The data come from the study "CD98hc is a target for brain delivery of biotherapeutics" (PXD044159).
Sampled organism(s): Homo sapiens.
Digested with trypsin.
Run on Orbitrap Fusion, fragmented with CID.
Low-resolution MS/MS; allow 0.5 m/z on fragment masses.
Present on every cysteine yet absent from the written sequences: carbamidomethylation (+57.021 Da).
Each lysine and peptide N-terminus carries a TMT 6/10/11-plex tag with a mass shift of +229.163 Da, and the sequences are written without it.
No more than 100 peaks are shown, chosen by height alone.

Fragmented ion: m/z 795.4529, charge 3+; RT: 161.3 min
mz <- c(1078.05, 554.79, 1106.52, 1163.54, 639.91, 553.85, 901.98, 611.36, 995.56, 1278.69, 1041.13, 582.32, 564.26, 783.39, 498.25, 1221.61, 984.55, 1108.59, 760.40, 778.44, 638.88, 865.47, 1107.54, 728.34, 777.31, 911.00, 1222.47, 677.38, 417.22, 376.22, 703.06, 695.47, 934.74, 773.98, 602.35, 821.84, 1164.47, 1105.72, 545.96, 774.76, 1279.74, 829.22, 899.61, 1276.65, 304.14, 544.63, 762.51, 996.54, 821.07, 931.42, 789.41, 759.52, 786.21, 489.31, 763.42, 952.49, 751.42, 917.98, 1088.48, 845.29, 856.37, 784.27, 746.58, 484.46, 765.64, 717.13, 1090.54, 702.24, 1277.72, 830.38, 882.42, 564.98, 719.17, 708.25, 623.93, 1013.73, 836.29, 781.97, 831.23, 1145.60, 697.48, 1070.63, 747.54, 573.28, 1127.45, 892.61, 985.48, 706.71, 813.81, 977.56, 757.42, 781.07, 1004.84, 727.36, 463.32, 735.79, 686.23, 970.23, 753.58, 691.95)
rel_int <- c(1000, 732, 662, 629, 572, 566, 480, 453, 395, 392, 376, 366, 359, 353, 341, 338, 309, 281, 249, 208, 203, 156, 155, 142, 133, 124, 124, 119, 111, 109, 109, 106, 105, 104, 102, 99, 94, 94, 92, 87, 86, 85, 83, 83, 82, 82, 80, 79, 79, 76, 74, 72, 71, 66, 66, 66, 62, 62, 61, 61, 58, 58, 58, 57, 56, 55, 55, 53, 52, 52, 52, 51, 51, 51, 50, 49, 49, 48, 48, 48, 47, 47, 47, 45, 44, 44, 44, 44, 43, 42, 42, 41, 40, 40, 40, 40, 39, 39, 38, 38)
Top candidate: IQQEPGIILGPGSSTLFIER - 99%
Mods: only the fixed ones; Elemental formula: C105[13C]4H179N26[15N]O32; Measured neutral mass: 2383.337 Da; Stretches of unproven order: I1-E4, P5-G6, P11-G12
Peak assignments:
- 304.14: y2
- 417.22: y3
- 498.25: b7++
- 553.85: y10++
- 554.79: b8++
- 564.26: y4
- 582.32: y11++
- 611.36: b9++
- 638.88: y12++
- 639.91: b10++
- 677.38: y5
- 695.47: y13++
- 728.34: b4
- 760.40: b13++ or y6-H2O
- 778.44: y6
- 829.22: y16++
- 865.47: y7
- 882.42: b6
- 901.98: b16-H2O++
- 911.00: b16++
- 952.49: y8
- 977.56: b7-H2O
- 984.55: b17++
- 995.56: b7
- 996.54: b7 13C
- 1041.13: b18++
- 1088.48: y10-H2O
- 1090.54: b8-H2O
- 1105.72: b19++
- 1106.52: y10
- 1107.54: y10 13C
- 1108.59: b8
- 1163.54: y11
- 1164.47: y11 13C
- 1221.61: b9
- 1222.47: b9 13C
- 1276.65: y12
- 1277.72: y12 13C
- 1278.69: b10
- 1279.74: b10 13C